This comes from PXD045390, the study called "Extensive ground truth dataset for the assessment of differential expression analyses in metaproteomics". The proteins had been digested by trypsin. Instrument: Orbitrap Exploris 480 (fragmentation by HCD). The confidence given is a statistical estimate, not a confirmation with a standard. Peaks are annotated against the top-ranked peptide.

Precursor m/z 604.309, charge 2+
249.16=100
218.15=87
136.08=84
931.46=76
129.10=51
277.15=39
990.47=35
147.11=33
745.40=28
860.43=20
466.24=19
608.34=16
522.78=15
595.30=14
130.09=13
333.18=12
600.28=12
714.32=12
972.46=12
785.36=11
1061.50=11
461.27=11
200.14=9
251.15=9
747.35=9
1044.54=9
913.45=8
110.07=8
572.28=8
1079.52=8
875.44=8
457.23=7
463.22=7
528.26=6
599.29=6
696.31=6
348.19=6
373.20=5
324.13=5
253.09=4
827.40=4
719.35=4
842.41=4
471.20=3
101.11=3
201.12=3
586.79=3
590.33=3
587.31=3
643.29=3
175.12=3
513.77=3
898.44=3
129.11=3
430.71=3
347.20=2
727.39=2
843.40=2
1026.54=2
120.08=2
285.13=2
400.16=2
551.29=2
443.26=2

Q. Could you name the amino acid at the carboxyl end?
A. Lysine (K).

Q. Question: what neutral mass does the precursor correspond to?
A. 1206.603 Da, calculated as (m/z − 1.00728) × 2.

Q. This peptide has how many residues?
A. It has 10 residues.

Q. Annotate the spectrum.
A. y1 (147.11), y2 (218.15), y3 (333.18), y4 (461.27), y5 (608.34), y6 (745.40), y6²⁺ (373.20), y7 (860.43), y7²⁺ (430.71), y8 (931.46), y8²⁺ (466.24), y9 (1044.54), y9²⁺ (522.78), b2 (277.15), b3 (348.19), b4 (463.22), b5 (600.28), b6 (747.35), b7 (875.44), b8 (990.47), b9 (1061.50), y1-H2O (129.10), y1-NH3 (130.09), y2-H2O (200.14), y2-NH3 (201.12), y4-H2O (443.26), y5-H2O (590.33), y6-H2O (727.39), y7-H2O (842.41), y7-NH3 (843.40), y8-H2O (913.45), y8-H2O²⁺ (457.23), y9-H2O (1026.54), y9-H2O²⁺ (513.77), b8-H2O (972.46), a2 (249.16), a5 (572.28), a6 (719.35), prec-H2O²⁺ (595.30), DH internal (253.09), HF internal (285.13), ADH internal (324.13), DHF internal (400.16), ADHF internal (471.20), DHFK internal (528.26), Imm-K (101.11), Imm-H (110.07), Imm-F (120.08), Imm-Y (136.08)

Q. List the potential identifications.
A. YLADHFKDAK 99%

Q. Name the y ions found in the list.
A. y1, y2, y3, y4, y5, y6, y7, y8 and y9.

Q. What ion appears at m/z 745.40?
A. m/z 745.40 is due to y6, that is, the last 6 residues (HFKDAK), charge 1+.

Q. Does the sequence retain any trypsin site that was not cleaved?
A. Cleavage did not occur after K7; the total is 1.